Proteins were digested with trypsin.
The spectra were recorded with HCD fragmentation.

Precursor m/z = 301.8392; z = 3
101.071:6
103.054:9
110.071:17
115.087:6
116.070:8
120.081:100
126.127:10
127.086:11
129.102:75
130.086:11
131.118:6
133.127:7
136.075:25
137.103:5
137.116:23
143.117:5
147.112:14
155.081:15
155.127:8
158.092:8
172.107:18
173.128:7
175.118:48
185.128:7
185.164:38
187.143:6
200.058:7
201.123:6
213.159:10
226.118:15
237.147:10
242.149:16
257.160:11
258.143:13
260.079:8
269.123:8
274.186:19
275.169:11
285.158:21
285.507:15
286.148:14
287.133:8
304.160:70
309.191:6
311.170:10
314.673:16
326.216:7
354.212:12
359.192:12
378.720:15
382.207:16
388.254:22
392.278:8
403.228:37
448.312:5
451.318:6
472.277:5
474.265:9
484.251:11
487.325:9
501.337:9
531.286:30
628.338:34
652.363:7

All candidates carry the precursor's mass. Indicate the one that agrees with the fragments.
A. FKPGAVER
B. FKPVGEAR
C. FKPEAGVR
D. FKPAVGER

A, peptide FKPGAVER.

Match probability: 0.99
Peak labels:
F immonium 120.081
y1-NH3 158.092
y1 175.118
int. PGA 226.118
y2-H2O 286.148
y2-NH3 287.133
y2 304.160
y6 2+ 314.673
int. KPGA 354.212
y7 2+ 378.720
y3 403.228
y4 474.265
b5-NH3 484.251
y5 531.286
y6 628.338